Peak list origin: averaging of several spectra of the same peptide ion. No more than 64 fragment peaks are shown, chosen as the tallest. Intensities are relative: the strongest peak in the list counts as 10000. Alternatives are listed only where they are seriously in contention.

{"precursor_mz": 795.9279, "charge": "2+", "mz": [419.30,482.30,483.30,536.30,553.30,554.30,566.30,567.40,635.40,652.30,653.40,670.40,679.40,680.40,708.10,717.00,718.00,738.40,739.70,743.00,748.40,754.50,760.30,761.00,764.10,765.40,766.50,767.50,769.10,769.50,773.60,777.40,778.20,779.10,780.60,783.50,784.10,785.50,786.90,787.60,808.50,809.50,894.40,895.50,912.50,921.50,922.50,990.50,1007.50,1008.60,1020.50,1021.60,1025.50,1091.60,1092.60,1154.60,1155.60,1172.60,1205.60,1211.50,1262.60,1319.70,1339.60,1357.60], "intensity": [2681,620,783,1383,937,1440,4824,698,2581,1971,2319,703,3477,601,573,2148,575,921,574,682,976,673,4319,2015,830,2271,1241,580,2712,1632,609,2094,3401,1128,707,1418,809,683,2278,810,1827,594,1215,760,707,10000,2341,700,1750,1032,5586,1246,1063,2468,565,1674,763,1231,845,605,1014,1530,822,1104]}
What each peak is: 921.50 = y8; 1020.50 = y9; 566.30 = y5; 679.40 = y6; 419.30 = y4; 1091.60 = y10; 922.50 = y8 iso1; 653.40 = b8-NH3; 786.90 = parent-H2O++; 765.40 = b9-H2O; 717.00 = y14++; 652.30 = b8-H2O; 808.50 = y7; 1007.50 = b11-H2O; 1154.60 = b12-H2O; 1319.70 = y13; 554.30 = b7-NH3; 783.50 = b9; 1021.60 = y9 iso1; 766.50 = b9-H2O iso1; 1172.60 = b12; 894.40 = b10-H2O; 1357.60 = b14; 1025.50 = b11; 1008.60 = b11-H2O iso1; 1262.60 = y12; 553.30 = b7-H2O; 1205.60 = y11; 483.30 = b6-NH3; 912.50 = b10; 670.40 = b8; 567.40 = y5 iso1; 482.30 = b6-H2O; 1211.50 = b13-H2O; 680.40 = y6 iso1; 809.50 = y7 iso1; 1092.60 = y10 iso1
ID: GTLGGNAVLEIFGQSK [confident]
Calculated monoisotopic mass: 1589.8413 Da
Bonds covered: 12 of 15
Source protein: Actin cytoskeleton-regulatory complex protein pan1 (pan1, Q10172)
Residues: 838-853
Protein's organism: Schizosaccharomyces pombe

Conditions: Sample organism: Schizosaccharomyces pombe. How were the ions fragmented? By CID. Low-resolution MS/MS; allow 0.5 m/z on fragment masses.